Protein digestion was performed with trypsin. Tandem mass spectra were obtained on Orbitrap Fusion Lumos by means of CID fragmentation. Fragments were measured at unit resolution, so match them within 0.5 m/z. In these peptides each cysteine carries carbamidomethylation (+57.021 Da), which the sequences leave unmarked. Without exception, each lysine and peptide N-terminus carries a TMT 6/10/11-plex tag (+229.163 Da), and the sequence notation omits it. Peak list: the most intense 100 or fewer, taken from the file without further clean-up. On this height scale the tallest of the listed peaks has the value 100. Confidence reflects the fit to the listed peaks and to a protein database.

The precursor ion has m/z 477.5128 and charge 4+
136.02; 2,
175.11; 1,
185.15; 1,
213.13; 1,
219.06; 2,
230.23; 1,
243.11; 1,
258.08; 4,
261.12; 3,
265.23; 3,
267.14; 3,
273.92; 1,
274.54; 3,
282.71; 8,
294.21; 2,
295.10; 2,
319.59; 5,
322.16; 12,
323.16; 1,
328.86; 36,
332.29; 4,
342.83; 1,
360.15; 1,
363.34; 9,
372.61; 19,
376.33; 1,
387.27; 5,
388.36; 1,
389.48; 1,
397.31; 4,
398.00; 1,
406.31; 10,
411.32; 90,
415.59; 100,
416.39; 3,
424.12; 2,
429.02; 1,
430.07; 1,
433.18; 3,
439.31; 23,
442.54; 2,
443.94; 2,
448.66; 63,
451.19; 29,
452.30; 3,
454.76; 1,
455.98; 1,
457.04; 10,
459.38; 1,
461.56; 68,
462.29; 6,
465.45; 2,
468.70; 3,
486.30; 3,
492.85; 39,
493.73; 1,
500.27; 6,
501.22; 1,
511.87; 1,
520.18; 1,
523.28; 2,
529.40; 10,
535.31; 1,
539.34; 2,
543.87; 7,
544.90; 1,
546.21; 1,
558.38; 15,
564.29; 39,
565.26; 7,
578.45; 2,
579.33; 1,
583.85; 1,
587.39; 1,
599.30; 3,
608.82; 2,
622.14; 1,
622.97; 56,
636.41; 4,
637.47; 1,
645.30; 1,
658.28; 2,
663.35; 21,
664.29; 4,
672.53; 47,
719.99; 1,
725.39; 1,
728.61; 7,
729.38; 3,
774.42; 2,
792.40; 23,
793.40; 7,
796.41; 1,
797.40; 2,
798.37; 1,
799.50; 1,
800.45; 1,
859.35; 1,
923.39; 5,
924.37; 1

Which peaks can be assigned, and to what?
322.16: y2, 451.19: y3, 564.29: y4, 282.71: y4++, 663.35: y5, 332.29: y5++, 792.40: y6, 923.39: y7, 462.29: y7++, 543.87: y8++, 411.32: b3++, 492.85: b4++, 558.38: b5++, 372.61: b5+++, 622.97: b6++, 415.59: b6+++, 672.53: b7++, 448.66: b7+++, 529.40: b9+++, 433.18: y3-H2O, 452.30: y3 iso1, 565.26: y4 iso1, 664.29: y5 iso1, 924.37: y7 iso1

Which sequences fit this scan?
KPHYMEVLEM[Oxidation]R
Confidence: very strong

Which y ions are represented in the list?
y2, y3, y4, y5, y6, y7 and y8.

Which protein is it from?
DNA-directed RNA polymerase II subunit GRINL1A (POLR2M, P0CAP2), residues 228 to 238.

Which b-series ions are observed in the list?
b3, b4, b5, b6, b7 and b9.